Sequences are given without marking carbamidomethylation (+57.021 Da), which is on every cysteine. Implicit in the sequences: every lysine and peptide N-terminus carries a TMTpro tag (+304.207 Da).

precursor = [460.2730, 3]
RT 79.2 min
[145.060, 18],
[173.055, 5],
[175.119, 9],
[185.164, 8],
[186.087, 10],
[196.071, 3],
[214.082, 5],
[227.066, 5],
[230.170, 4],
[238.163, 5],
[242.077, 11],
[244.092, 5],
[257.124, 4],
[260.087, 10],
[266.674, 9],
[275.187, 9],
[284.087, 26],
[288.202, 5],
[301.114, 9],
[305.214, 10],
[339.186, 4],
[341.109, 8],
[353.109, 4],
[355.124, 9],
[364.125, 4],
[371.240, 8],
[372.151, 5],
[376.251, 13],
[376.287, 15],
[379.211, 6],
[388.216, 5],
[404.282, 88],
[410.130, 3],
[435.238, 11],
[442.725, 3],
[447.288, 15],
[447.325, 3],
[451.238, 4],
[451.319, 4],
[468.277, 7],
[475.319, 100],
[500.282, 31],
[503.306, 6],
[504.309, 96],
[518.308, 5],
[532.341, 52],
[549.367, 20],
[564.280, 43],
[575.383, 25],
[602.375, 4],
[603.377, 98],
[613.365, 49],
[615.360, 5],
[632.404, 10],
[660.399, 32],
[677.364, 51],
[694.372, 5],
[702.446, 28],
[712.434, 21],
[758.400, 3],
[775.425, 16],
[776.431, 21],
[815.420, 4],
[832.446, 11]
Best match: AAGVVLEM(ox)IR
Probability correct: 99%
Mods: oxidation on M8
Chemical formula: C54[13C]7H108N14[15N]2O17S
Cleavages seen: 9 of 9
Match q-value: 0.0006
From protein: RuvB-like 2 (RUVBL2, Q9Y230)
Residues: 55-64
Precursor neutral mass: 1377.797 Da
Labelled peaks: {"603.38": "b4", "504.31": "b3", "677.36": "y5", "613.37": "y5-64", "564.28": "y4", "500.28": "y4-64", "702.45": "b5", "575.38": "a4", "712.43": "y6-64", "776.43": "y6", "447.29": "b2", "376.25": "b1", "435.24": "y3", "305.21": "whole tag", "175.12": "y1", "371.24": "y3-64", "288.20": "y2", "339.19": "y5(2+)"}

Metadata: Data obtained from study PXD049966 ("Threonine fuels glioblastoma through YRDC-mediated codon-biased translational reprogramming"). Material from Homo sapiens was analysed. Cell pellets lysed in NP-40 buffer with protease and phosphatase inhibitors; 50 µg protein trypsin-digested, TMTpro labelled, fractionated, and analysed on an Orbitrap Fusion Lumos with MS2 acquisition. The proteins had been digested by trypsin. Fragmentation was carried out by HCD, with Orbitrap Fusion Lumos as the instrument.